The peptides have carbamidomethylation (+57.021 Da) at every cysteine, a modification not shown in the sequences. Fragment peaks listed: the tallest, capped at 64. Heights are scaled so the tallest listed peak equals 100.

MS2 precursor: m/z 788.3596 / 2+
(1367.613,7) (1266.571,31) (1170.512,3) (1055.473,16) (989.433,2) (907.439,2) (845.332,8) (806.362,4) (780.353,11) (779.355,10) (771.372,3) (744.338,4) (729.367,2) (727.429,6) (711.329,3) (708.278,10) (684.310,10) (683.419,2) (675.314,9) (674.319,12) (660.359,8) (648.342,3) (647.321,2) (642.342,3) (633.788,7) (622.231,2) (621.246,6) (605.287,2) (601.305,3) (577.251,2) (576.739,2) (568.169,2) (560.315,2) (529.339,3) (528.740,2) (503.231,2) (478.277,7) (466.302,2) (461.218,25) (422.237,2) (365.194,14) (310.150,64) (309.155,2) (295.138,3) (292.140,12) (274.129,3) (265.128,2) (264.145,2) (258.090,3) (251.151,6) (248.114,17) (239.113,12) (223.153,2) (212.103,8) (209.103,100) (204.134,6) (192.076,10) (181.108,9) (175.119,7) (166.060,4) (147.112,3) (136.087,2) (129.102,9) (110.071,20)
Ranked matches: {"AHTPNPLHSCPCGK": "99%"}
Modified residues: only the fixed ones | Molecular formula: C65H102N22O20S2 | Calculated mass: 1574.7082 Da | Error: -2.3 ppm | Intensity explained: 70% | Source protein: Zinc finger protein 574 (ZNF574, Q6ZN55)
Peak assignments: 110.071 [imm. H], 129.102 [y(1)-H2O], 147.112 [y(1)], 181.108 [a(2)], 204.134 [y(2)], 209.103 [b(2)], 212.103 [int PN], 223.153 [int LH-CO], 239.113 [int HT], 251.151 [int LH], 258.090 [int CP], 292.140 [b(3)-H2O], 309.155 [int PNP], 310.150 [b(3)], 422.237 [int PNPL], 461.218 [y(4)], 503.231 [b(5)-H2O], 621.246 [y(5)], 633.788 [y(11) 2+], 684.310 [y(12) 2+], 708.278 [y(6)], 779.355 [precursor-H2O 2+], 845.332 [y(7)], 1055.473 [y(9)], 1266.571 [y(11)], 1367.613 [y(12)]

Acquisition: Sample: Homo sapiens. The sample: run type: fraction series; strain: MHCC97H; material: cells; health: hepatocellular carcinoma; method: Q Exactive, data-dependent LC-MS/MS. Tandem mass spectra were obtained by HCD.